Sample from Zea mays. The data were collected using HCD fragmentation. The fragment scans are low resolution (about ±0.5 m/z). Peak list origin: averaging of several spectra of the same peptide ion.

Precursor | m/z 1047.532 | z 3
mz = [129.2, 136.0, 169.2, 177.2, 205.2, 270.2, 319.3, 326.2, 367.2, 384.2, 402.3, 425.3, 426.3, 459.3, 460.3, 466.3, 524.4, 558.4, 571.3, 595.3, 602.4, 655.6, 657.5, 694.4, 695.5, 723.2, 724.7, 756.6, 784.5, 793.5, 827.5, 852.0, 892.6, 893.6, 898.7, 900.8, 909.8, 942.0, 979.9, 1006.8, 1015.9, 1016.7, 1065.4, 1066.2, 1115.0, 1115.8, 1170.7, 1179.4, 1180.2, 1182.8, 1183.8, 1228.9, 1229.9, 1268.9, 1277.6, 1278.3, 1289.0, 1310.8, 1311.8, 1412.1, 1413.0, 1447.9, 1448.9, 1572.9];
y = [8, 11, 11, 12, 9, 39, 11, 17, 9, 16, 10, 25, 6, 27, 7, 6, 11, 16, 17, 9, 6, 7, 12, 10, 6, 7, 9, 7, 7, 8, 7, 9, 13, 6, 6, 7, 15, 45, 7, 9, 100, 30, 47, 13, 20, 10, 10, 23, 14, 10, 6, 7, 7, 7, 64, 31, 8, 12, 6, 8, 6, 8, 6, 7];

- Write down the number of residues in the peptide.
  The peptide is 32 residues long.

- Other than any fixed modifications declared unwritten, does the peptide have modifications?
  None to report.

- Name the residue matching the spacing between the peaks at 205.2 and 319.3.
  Subtraction gives 114.1, which matches the residue mass of asparagine (N) (114.0).

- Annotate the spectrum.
  402.3 is y4; 459.3 is y5; 558.4 is y6; 657.5 is y7; 756.6 is y8; 827.5 is y9; 898.7 is y10; 1182.8 is y12; 1310.8 is y14; 1447.9 is y15; 724.7 is y15^2; 909.8 is y19^2; 1015.9 is y21^2; 1065.4 is y22^2; 1115.0 is y23^2; 1179.4 is y24^2; 1228.9 is y25^2; 1277.6 is y26^2; 852.0 is y26^3; 1412.1 is y29^2; 205.2 is b2; 319.3 is b3; 784.5 is b8; 129.2 is y1-H2O; 1006.8 is y21-H2O^2; 571.3 is b6-NH3; 177.2 is a2; 460.3 is y5 iso1; 1183.8 is y12 iso1; 1311.8 is y14 iso1; 1448.9 is y15 iso1

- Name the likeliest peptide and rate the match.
  GFNPGDPVEVVPDEAGLHGAHFAAVVVGPSAK
Reliability: firm, 99%

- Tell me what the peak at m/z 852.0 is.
  The peak at m/z 852.0 is y26^3: the last 26 residues (PVEVVPDEAGLHGAHFAAVVVGPSAK), charge 3+.

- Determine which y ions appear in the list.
  y4, y5, y6, y7, y8, y9, y10, y12, y14, y15, y19, y21, y22, y23, y24, y25, y26 and y29.